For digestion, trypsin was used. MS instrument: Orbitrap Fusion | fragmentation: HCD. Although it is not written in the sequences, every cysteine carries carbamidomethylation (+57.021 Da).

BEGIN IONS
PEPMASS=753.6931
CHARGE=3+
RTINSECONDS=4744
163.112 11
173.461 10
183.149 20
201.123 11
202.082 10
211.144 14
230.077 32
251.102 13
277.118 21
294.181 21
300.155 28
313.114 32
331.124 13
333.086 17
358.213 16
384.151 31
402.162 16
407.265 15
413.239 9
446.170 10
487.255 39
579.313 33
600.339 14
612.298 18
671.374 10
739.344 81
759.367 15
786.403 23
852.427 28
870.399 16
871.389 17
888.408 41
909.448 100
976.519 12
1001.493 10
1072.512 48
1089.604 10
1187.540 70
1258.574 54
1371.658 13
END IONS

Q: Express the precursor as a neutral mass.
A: 2258.057 Da, the result of (m/z minus 1.00728) times 3.

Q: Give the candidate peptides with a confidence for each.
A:
* NDTAPIFEIADYGICGDLFK, 99%

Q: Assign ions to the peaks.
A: 294.18 -> y2; 407.27 -> y3; 579.31 -> y5; 739.34 -> y6; 852.43 -> y7; 909.45 -> y8; 1258.57 -> y11; 1371.66 -> y12; 230.08 -> b2; 331.12 -> b3; 402.16 -> b4; 612.30 -> b6; 759.37 -> b7; 888.41 -> b8; 1001.49 -> b9; 313.11 -> b3-H2O; 384.15 -> b4-H2O; 870.40 -> b8-H2O; 871.39 -> b8-NH3; 202.08 -> a2; 183.15 -> internal PI-CO; 211.14 -> internal PI; 277.12 -> internal FE; 300.16 -> internal IAD; 333.09 -> internal CGD; 358.21 -> internal PIF; 446.17 -> internal ICGD; 487.26 -> internal PIFE; 600.34 -> internal PIFEI; 671.37 -> internal PIFEIA

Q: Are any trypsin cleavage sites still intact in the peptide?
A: Missed cleavages: none.

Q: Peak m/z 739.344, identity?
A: The ion observed at m/z 739.344 is y6. It represents the last 6 residues (CGDLFK), charge 1+.